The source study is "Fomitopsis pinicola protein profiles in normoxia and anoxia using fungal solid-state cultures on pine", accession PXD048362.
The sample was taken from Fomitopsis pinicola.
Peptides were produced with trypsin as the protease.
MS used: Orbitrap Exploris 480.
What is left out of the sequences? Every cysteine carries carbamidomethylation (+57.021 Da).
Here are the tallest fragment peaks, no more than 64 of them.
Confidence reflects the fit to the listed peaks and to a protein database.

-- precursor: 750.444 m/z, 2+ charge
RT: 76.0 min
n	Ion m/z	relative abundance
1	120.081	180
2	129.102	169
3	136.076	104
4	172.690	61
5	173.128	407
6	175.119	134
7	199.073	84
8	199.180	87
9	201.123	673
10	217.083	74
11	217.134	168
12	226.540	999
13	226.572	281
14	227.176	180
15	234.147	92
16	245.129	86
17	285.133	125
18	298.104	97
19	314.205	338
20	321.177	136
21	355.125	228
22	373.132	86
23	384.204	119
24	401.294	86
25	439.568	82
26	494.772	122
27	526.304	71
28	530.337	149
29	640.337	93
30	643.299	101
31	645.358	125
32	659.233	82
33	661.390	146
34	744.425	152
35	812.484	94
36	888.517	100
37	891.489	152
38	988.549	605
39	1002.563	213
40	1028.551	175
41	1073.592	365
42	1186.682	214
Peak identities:
mz,ion
234.15,y2 +SK
321.18,y3 +S
661.39,y6 +NLL
888.52,y8 +NI
1002.56,y9 +N
1073.59,y10 +A
1186.68,y11 +L
201.12,b2 +SI
314.21,b3 +I
129.10,y1-H2O
173.13,a2
First choice: SIILANNINLLSSK
Probability correct: 99%
Other candidates: none in contention
Modified residues: none | Formula: C66H118N18O21 | Monoisotopic mass: 1498.8719 Da | Matched intensity: 36% | Cleavages seen: 8 of 13 | From protein: DNA replication licensing factor MCM3 (DAEQUDRAFT_814183, A0A165MEF6) | Position in protein: 260-273 | Measured neutral mass: 1498.873 Da | Order not fixed by the main ion series: S1-I2, N7-I8, N9-L11, S13-K14
Apparently also in the isolation window: HFVMQQSGESEPFVDEILR (3+), giving y1 175.12, b2 285.13, b3 384.20, b5 643.30, y5 645.36, y6 744.43, y7 891.49, y8 988.55